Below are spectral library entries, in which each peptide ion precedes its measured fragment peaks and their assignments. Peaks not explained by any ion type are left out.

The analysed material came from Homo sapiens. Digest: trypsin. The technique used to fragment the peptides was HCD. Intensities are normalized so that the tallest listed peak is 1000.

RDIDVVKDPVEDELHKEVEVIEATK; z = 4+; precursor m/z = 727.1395
129.103	546 (y1-H2O)
248.163	68 (y2)
319.199	171 (y3)
448.245	64 (y4)
462.255	134 (b8-H2O^2+)
471.260	840 (b8^2+)
500.250	487 (b4)
573.326	122 (y10^2+)
599.322	450 (b5)
630.338	202 (b16^3+)
641.859	137 (y11^2+)
655.680	228 (y17^3+)
670.394	140 (a6)
673.351	121 (b17^3+)
698.391	1000 (b6)
722.642	98 (prec-H2O^4+)
722.890	129 (prec-NH3^4+)
723.135	160 (prec-NH3^4+ isotope)
736.726	113 (y19^3+)
789.447	65 (y7)
820.443	192 (y14^2+)
826.484	190 (b7)
884.957	215 (y15^2+)
888.512	111 (y8)
934.504	122 (y16^2+)
941.512	370 (b8)
983.021	879 (y17^2+)
1017.558	248 (y9)
1040.531	415 (y18^2+)
1145.653	146 (y10)
Assignment confidence: firm

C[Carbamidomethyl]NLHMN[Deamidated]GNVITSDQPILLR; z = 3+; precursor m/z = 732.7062
101.072	26 (imm Q)
110.072	114 (imm H)
175.119	68 (y1)
189.087	22 (int(TS))
203.067	26 (int(SD))
215.139	60 (int(IT))
244.093	28 (int(DQ))
288.203	71 (y2)
306.216	81 (y5^2+)
401.287	99 (y3)
432.172	64 (int(TSDQ))
471.681	214 (b8^2+)
507.218	132 (b4-H2O)
512.703	48 (b9-NH3^2+)
521.216	150 (b9^2+)
521.797	22 (y9^2+)
525.225	50 (b4)
611.425	694 (y5)
628.283	93 (b11^2+)
656.265	60 (b5)
722.455	24 (y6-NH3)
739.483	284 (y6)
771.293	24 (b6)
828.313	25 (b7)
854.511	219 (y7)
941.543	421 (y8)
942.357	374 (b8)
1013.428	66 (a9)
1024.398	46 (b9-NH3)
1024.581	24 (y9-H2O)
1025.568	23 (y9-NH3)
1041.426	601 (b9)
1042.591	1000 (y9)
1154.510	198 (b10)
1155.672	164 (y10)
1255.556	23 (b11)
Assignment confidence: firm

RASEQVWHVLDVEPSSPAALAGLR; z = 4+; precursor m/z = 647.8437
110.072	60 (imm H)
141.102	105 (int(PA-CO))
157.097	65 (int(PS-CO))
167.081	121 (int(PS-H2O))
169.097	143 (int(PA))
175.119	84 (y1)
185.092	87 (int(PS))
240.134	106 (int(PAA))
345.224	186 (y3)
384.740	507 (y8^2+)
416.261	331 (y4)
419.251	77 (y9-H2O^2+)
428.256	73 (y9^2+)
497.746	420 (b8^2+)
520.299	103 (y11^2+)
529.346	300 (y5)
547.281	336 (b9^2+)
600.382	463 (y6)
603.822	176 (b10^2+)
661.336	987 (b11^2+)
710.870	401 (b12^2+)
768.472	730 (y8)
775.391	1000 (b13^2+)
855.505	160 (y9)
857.419	184 (b7)
858.427	189 (b15-H2O^2+)
901.945	126 (b16-H2O^2+)
942.537	100 (y10)
994.485	92 (b8)
1039.591	96 (y11)
1093.552	69 (b9)
Assignment confidence: firm

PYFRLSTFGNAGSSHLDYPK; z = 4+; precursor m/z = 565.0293
110.071	496 (imm H)
120.081	1000 (imm F)
129.102	382 (y1-H2O)
130.085	197 (y1-NH3)
136.075	498 (imm Y)
147.113	450 (y1)
233.128	410 (a2)
244.166	563 (y2)
261.123	205 (b2)
382.709	171 (b6^2+)
407.234	232 (y3)
433.233	210 (b7^2+)
537.766	227 (y10^2+)
592.303	178 (b10^2+)
594.791	161 (y11^2+)
617.642	170 (b17^3+)
623.306	176 (y12^2+)
635.352	192 (y5)
666.341	350 (y18^3+)
696.844	154 (y13^2+)
720.702	284 (y19^3+)
1003.505	183 (y9)
Assignment confidence: firm

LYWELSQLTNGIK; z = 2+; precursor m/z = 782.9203
136.076	415 (imm Y)
147.113	149 (y1)
159.092	693 (imm W)
249.159	726 (a2)
277.156	271 (b2)
288.133	101 (int(WE-CO))
316.129	343 (int(WE))
350.150	109 (int(YW))
463.234	84 (b3)
479.194	85 (int(YWE))
532.310	267 (y5)
592.280	256 (b4)
645.394	116 (y6)
773.455	86 (y7)
860.482	1000 (y8)
973.566	659 (y9)
1102.609	500 (y10)
1288.685	397 (y11)
Assignment confidence: firm